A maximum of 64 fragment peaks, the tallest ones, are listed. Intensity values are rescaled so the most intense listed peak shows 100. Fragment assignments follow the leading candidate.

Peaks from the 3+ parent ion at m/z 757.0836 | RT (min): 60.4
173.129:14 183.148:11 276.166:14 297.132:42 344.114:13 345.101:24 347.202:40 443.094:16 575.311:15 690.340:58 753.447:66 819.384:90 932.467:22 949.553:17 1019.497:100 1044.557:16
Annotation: 1019.497 y9, 819.384 y7, 753.447 b7, 690.340 y6, 347.202 y3, 932.467 y8, 575.311 y5, 276.166 y2
Sequence: KLAPTEIPVSTISIEDLDATR
Conf.: 90%
Elemental formula: C99H169N25O35; Calculated mass: 2268.2213 Da; Bonds covered: 8 of 20; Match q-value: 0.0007; Protein's organism: Saccharomyces cerevisiae; Measured neutral mass: 2268.229 Da; Cleavage: one end was not made by the enzyme; Order not fixed by the main ion series: K1-I7, P8-I12, L17-D18, T20-R21

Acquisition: Source organism: Saccharomyces cerevisiae. The study tests whether N-terminal acetyltransferases NatA, NatB and NatC bind translating ribosomes that make specific sets of proteins, especially mitochondrial precursors for NatC. Protein A-tagged catalytic subunits (Ard1p, Nat3p, Mak3p) were immunoprecipitated by selective translating ribosome affinity purification, with an untagged strain as control. Co-purified proteins were identified by label-free LC-MS/MS in two independent experiments. Sample conditions: strain: BY4741; material: cells; genotype: NAT3-protein A tagged; treatment: bait Nat3p (NatB); extract: IgG affinity purification of translating ribosomes (sel-TRAP). Protease used: trypsin. Fragmentation: HCD; instrument: Q Exactive.